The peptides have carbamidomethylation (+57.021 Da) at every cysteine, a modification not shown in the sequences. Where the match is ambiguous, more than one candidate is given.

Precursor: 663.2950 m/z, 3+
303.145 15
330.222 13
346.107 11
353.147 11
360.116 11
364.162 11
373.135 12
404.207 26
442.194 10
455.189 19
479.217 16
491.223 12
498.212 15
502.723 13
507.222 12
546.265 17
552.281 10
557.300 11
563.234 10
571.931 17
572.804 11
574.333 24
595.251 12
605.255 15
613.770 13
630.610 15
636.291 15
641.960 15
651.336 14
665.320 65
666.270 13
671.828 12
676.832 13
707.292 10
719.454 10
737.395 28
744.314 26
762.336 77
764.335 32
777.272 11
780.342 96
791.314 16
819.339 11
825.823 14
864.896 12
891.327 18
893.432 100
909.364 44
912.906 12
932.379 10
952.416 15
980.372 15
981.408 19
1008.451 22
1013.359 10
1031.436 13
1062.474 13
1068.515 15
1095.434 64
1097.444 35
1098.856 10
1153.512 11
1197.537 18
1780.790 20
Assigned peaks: 404.207 y(4), 665.320 y(6), 780.342 y(7), 893.432 y(8), 1008.451 y(9), 613.770 y(11)^2, 912.906 y(16)^2, 546.265 b(4), 762.336 b(6), 909.364 b(7), 455.189 b(7)^2, 1095.434 b(9), 1062.474 y(10)-17, 605.255 y(11)-17^2, 303.145 b(2)-17, 744.314 b(6)-18, 1031.436 b(9)-64, 641.960 prec-64^3
Leading candidate: YRPETDM(ox)ADLDNFDAAK, near certain
Formula: C84H126N22O32S
Monoisotopic mass: 1986.8629 Da
Precursor mass error: +0.1 ppm
Explained intensity: 50%
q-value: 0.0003
Protein: Lysine--tRNA ligase, heat inducible (lysU, P0A8N6)
Position in protein: 336-352
Species: Escherichia coli
Measured neutral mass: 1986.863 Da

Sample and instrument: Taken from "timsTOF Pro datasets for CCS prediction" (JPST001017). Organism of origin: Escherichia coli. Sample conditions: run type: fraction series; extract: tryptic digest, SCX StageTip fractionation; fraction: SCX fraction 1. Proteins were digested with trypsin. Acquisition instrument: timsTOF Pro.